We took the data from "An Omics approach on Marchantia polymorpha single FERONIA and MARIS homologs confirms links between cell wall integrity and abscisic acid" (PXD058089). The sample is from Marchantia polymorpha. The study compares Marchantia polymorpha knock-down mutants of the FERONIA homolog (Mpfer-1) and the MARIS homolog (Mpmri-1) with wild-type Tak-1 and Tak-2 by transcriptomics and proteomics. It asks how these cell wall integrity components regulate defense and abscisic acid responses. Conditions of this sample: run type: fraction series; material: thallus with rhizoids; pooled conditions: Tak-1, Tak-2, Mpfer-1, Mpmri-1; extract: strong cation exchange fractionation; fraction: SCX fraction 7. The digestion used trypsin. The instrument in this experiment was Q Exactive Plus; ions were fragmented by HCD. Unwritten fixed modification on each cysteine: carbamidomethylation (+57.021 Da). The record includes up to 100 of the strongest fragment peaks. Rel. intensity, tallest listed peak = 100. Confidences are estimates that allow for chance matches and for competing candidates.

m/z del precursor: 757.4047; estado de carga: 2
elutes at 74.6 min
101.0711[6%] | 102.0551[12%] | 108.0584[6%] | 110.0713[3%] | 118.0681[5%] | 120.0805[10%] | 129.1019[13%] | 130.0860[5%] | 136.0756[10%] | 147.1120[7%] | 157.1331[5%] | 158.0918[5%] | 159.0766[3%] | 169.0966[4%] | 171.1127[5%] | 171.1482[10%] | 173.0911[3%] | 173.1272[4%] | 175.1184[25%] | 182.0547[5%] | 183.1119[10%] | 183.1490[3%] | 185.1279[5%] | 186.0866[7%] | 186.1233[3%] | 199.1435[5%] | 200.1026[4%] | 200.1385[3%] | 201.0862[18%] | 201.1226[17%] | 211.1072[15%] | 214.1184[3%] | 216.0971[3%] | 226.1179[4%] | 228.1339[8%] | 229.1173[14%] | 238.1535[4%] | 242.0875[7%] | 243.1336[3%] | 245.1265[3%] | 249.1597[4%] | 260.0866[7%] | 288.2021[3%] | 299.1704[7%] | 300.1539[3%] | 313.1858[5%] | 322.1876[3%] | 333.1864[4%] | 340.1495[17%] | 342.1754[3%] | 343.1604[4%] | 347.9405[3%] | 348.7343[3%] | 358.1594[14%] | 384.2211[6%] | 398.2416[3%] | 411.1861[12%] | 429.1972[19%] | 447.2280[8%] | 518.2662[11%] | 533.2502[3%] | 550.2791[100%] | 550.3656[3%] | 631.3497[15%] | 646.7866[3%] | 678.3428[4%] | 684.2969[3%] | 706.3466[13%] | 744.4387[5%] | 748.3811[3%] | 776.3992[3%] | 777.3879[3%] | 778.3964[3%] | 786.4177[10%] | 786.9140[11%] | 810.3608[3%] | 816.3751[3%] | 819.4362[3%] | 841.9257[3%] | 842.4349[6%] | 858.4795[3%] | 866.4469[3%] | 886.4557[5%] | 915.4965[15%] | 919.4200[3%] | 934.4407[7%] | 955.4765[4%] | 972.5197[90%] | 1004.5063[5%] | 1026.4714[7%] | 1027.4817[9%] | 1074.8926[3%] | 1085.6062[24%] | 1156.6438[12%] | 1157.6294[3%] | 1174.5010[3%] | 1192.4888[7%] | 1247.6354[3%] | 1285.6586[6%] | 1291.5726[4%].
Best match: EVEAIGGNILANASR
P(correct): 99%
Modifications: none | Theoretical neutral mass: 1512.7896 Da | Precursor mass error: +3.5 ppm | Backbone bonds with an ion: 12 of 14 | Protein match: Alpha-MPP (AXG93_2931s1140, A0A176VX73) | Protein positions: 148-162 | Measured neutral mass: 1512.795 Da | Order not shown by the fragments: E1-V2, A13-S14
Annotation: 102.0551: a1+ | 157.1331: int AI-CO | 158.0918: y1-NH3+ | 159.0766: int AS | 171.1127: int IG | 173.0911: int EA-CO | 175.1184: y1+ | 185.1279: int AI | 186.0866: int AN | 200.1385: int NI-CO | 201.0862: int EA | 201.1226: a2+ | 211.1072: b2-H2O+ | 228.1339: int NI | 229.1173: b2+ | 245.1265: y2-NH3+ | 299.1704: int LAN | 300.1539: int VEA | 333.1864: y3+ | 340.1495: b3-H2O+ | 342.1754: int IGGN | 358.1594: b3+ | 398.2416: int GNIL | 411.1861: b4-H2O+ | 429.1972: b4+ | 447.2280: y4+ | 518.2662: y5+ | 631.3497: y6+ | 744.4387: y7+ | 858.4795: y8+ | 915.4965: y9+ | 972.5197: y10+ | 1085.6062: y11+ | 1156.6438: y12+